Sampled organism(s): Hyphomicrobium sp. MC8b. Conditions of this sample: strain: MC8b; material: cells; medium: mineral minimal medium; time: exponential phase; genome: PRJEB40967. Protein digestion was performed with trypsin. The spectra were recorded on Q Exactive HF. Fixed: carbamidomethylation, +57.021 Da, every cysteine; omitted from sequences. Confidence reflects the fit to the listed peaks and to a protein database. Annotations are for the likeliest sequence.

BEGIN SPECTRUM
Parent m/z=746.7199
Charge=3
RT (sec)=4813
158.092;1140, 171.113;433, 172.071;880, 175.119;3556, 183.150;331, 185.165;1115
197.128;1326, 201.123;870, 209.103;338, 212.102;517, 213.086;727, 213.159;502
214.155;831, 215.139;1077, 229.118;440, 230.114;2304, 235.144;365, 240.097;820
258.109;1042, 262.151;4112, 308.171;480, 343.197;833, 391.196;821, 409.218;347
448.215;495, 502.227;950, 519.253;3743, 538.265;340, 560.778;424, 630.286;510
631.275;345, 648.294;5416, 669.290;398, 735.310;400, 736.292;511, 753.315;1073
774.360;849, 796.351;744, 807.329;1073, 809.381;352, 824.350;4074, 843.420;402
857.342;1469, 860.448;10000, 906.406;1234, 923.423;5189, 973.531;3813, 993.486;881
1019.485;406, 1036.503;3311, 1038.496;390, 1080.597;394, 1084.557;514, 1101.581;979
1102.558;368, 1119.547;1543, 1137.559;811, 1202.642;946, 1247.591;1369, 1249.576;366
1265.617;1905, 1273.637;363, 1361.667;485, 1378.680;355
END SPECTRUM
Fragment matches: 860.448 = y7 | 648.294 = y5 | 923.423 = b9 | 262.151 = y2 | 824.350 = b8 | 973.531 = y8 | 519.253 = y4 | 175.119 = y1 | 1036.503 = b10 | 230.114 = int(TQ) | 1265.617 = b12 | 1119.547 = b11-H2O | 1247.591 = b12-H2O | 197.128 = int(LT-H2O) | 906.406 = b9-NH3 | 158.092 = y1-NH3 | 185.165 = int(VL-CO) | 215.139 = int(LT) | 753.315 = b7 | 807.329 = b8-NH3 | 258.109 = int(EQ) | 1101.581 = y9 | 502.227 = y4-NH3 | 1202.642 = y10 | 172.071 = b2 | 201.123 = int(DL-CO) | 343.197 = int(LTQ) | 391.196 = y3 | 240.097 = int(EQ-H2O) | 1137.559 = b11 | 212.102 = int(TQ-H2O) | 1084.557 = y9-NH3 | 736.292 = b7-NH3 | 630.286 = y5-H2O | 213.159 = int(VL) | 1361.667 = b13-NH3 | 308.171 = int(HAV) | 229.118 = int(DL) | 171.113 = int(AV) | 1019.485 = b10-NH3 | 843.420 = y7-NH3 | 735.310 = b7-H2O | 1378.680 = b13 | 409.218 = int(THAV) | 631.275 = y5-NH3 | 209.103 = int(HA)
Likeliest peptide: NGDDLTHAVLTQIIVEQESR
How sure: 99%
PTMs: none
Elemental formula: C94H156N28O35
Mass error: +4.1 ppm
Share of listed intensity explained: 88%
Cleavages seen: 13 of 19
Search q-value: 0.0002